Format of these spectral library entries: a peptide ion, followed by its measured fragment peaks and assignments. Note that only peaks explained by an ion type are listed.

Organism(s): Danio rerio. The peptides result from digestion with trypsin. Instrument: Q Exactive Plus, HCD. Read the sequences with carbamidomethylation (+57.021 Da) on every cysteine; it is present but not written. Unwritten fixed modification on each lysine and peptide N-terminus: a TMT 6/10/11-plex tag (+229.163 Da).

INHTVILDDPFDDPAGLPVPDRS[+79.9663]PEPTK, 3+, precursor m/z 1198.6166
mz: 886.491 int: 100 id: y15-H3PO4++
mz: 1165.947 int: 81 id: precursor-H3PO4+++
mz: 1250.684 int: 75 id: b9
mz: 800.464 int: 68 id: y5
mz: 574.371 int: 67 id: y3
mz: 935.480 int: 56 id: y15++
mz: 230.168 int: 50 id: whole tag
mz: 794.466 int: 33 id: b5
mz: 1135.657 int: 32 id: b8
mz: 376.272 int: 30 id: y1
mz: 1724.857 int: 28 id: b13
mz: 907.548 int: 28 id: b6
mz: 594.351 int: 24 id: b3
mz: 695.398 int: 22 id: b4
mz: 343.251 int: 21 id: b1
mz: 457.293 int: 20 id: b2
mz: 562.285 int: 18 id: y7++
mz: 944.005 int: 16 id: y16-H3PO4++
mz: 513.296 int: 15 id: y7-H3PO4++
mz: 668.324 int: 14 id: y9++
mz: 717.395 int: 14 id: y11-H3PO4++
mz: 1433.784 int: 13 id: y11-H3PO4
mz: 1020.631 int: 12 id: b7
mz: 1348.686 int: 12 id: b23-H3PO4++
mz: 766.382 int: 12 id: y11++
mz: 619.335 int: 11 id: y9-H3PO4++
mz: 315.257 int: 11 id: a1
mz: 992.992 int: 11 id: y16++
mz: 862.929 int: 11 id: b13++
mz: 1609.830 int: 11 id: b12
mz: 475.179 int: 8 id: internal-DDPF
mz: 566.356 int: 8 id: a3
mz: 226.117 int: 7 id: internal-PAG
mz: 926.474 int: 7 id: y15-H2O++
mz: 776.455 int: 7 id: b5-H2O
mz: 1192.599 int: 6 id: precursor-H2O+++
mz: 1232.677 int: 6 id: b9-H2O
mz: 1181.088 int: 6 id: y20-H3PO4++
mz: 1237.665 int: 6 id: y9-H3PO4
mz: 625.846 int: 6 id: b9++
mz: 339.199 int: 5 id: b4-H2O++
mz: 1531.755 int: 5 id: y11
mz: 120.079 int: 4 id: imm(F)
mz: 1335.640 int: 4 id: y9
mz: 1351.688 int: 4 id: y23-H3PO4++
mz: 169.094 int: 4 id: internal-PA
mz: 227.099 int: 4 id: internal-PE
mz: 1230.085 int: 4 id: y20++
mz: 975.482 int: 4 id: b16++
mz: 1401.214 int: 4 id: y24-H3PO4++
Conf.: 0.99

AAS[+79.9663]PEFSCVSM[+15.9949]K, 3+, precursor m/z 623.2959
mz: 120.080 int: 100 id: imm(F)
mz: 610.339 int: 75 id: y3
mz: 376.273 int: 72 id: y1
mz: 546.341 int: 63 id: y3-CH4SO
mz: 765.332 int: 61 id: b5
mz: 230.169 int: 55 id: whole tag
mz: 441.263 int: 45 id: b3-H3PO4
mz: 667.359 int: 29 id: b5-H3PO4
mz: 523.307 int: 20 id: y2
mz: 645.409 int: 19 id: y4-CH4SO
mz: 133.042 int: 18 id: imm(C(cam))
mz: 709.406 int: 16 id: y4
mz: 459.309 int: 16 id: y2-CH4SO
mz: 805.438 int: 13 id: y5-CH4SO
mz: 912.400 int: 12 id: b6
mz: 305.673 int: 12 id: y3++
mz: 814.424 int: 10 id: b6-H3PO4
mz: 869.436 int: 8 id: y5
mz: 981.419 int: 7 id: b7-H2O
mz: 273.673 int: 7 id: y3-CH4SO++
mz: 539.235 int: 7 id: b3
mz: 301.206 int: 7 id: b1
mz: 372.241 int: 6 id: b2
mz: 102.055 int: 6 id: imm(E)
mz: 901.453 int: 6 id: b7-H3PO4
Conf.: 0.99

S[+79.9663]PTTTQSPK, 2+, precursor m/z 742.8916
mz: 693.902 int: 100 id: precursor-H3PO4++
mz: 397.168 int: 33 id: b1
mz: 1088.612 int: 30 id: y8
mz: 473.328 int: 22 id: y2
mz: 230.170 int: 19 id: whole tag
mz: 733.884 int: 12 id: precursor-H2O++
mz: 560.359 int: 8 id: y3
mz: 789.466 int: 6 id: y5
mz: 376.275 int: 5 id: y1
mz: 890.514 int: 5 id: y6
mz: 688.416 int: 4 id: y4
mz: 369.173 int: 3 id: a1
mz: 1070.599 int: 3 id: y8-H2O
mz: 914.471 int: 3 id: b7-H3PO4
mz: 577.258 int: 2 id: b3-H2O
mz: 994.439 int: 2 id: b7-H2O
mz: 827.442 int: 2 id: b6-H3PO4
mz: 678.301 int: 1 id: b4-H2O
Conf.: 0.99

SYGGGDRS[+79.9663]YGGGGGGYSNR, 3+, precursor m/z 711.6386
mz: 678.976 int: 100 id: precursor-H3PO4+++
mz: 175.118 int: 12 id: y1
mz: 496.242 int: 12 id: b8-H3PO4++
mz: 881.381 int: 11 id: y10
mz: 766.354 int: 10 id: b6
mz: 230.170 int: 9 id: whole tag
mz: 136.075 int: 8 id: imm(Y)
mz: 461.731 int: 7 id: b7++
mz: 705.631 int: 7 id: precursor-H2O+++
mz: 1044.445 int: 7 id: y11
mz: 635.288 int: 7 id: y6-H2O
mz: 824.359 int: 5 id: y9
mz: 1113.468 int: 5 id: y12-H3PO4
mz: 767.345 int: 5 id: y8
mz: 112.087 int: 4 id: imm(R-NH3)
mz: 577.773 int: 4 id: b9-H3PO4++
mz: 317.201 int: 4 id: b1
mz: 684.279 int: 3 id: y13++
mz: 930.897 int: 3 id: b18-H3PO4++
mz: 748.836 int: 3 id: b15-H3PO4++
mz: 272.134 int: 3 id: y2-NH3
mz: 545.230 int: 2 id: b8++
mz: 480.263 int: 2 id: b2
mz: 830.867 int: 2 id: b16-H3PO4++ isotope
mz: 651.329 int: 2 id: b5
mz: 606.284 int: 2 id: b10-H3PO4++
mz: 859.868 int: 2 id: y18-H3PO4++
mz: 797.824 int: 2 id: b15++
mz: 537.286 int: 2 id: b3
mz: 158.092 int: 2 id: y1-NH3
mz: 594.308 int: 2 id: b4
mz: 359.166 int: 2 id: y3-NH3
mz: 830.367 int: 1 id: b16-H3PO4++
mz: 879.357 int: 1 id: b16++
mz: 749.825 int: 1 id: y16-H3PO4++
mz: 376.192 int: 1 id: y3
mz: 289.206 int: 1 id: a1
mz: 289.160 int: 1 id: y2
Conf.: 0.99

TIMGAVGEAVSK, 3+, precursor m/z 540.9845
mz: 463.305 int: 100 id: y2
mz: 703.398 int: 57 id: b5
mz: 562.372 int: 41 id: y3
mz: 376.275 int: 39 id: y1
mz: 802.462 int: 27 id: b6
mz: 230.169 int: 22 id: whole tag
mz: 187.070 int: 21 id: internal-GE
mz: 819.468 int: 17 id: y6
mz: 632.356 int: 17 id: b4
mz: 633.409 int: 16 id: y4
mz: 988.520 int: 15 id: b8
mz: 859.480 int: 14 id: b7
mz: 1059.564 int: 12 id: b9
mz: 575.340 int: 10 id: b3
mz: 401.735 int: 10 id: y6-NH3++
Conf.: 0.99

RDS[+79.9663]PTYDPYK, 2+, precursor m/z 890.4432
mz: 841.449 int: 100 id: precursor-H3PO4++
mz: 636.389 int: 49 id: y3
mz: 570.318 int: 24 id: b3-H3PO4
mz: 230.170 int: 19 id: whole tag
mz: 1046.507 int: 19 id: b7-H3PO4
mz: 376.274 int: 12 id: y1
mz: 1112.580 int: 10 id: y7
mz: 501.296 int: 9 id: b2
mz: 1144.485 int: 6 id: b7
mz: 386.271 int: 5 id: b1
mz: 618.379 int: 3 id: y3-H2O
mz: 751.413 int: 3 id: y4
mz: 881.431 int: 3 id: precursor-H2O++
mz: 1181.598 int: 2 id: y8-H3PO4
mz: 1126.468 int: 1 id: b7-H2O
mz: 539.338 int: 1 id: y2
mz: 914.471 int: 1 id: y5
mz: 1094.564 int: 1 id: y7-H2O
Conf.: 0.99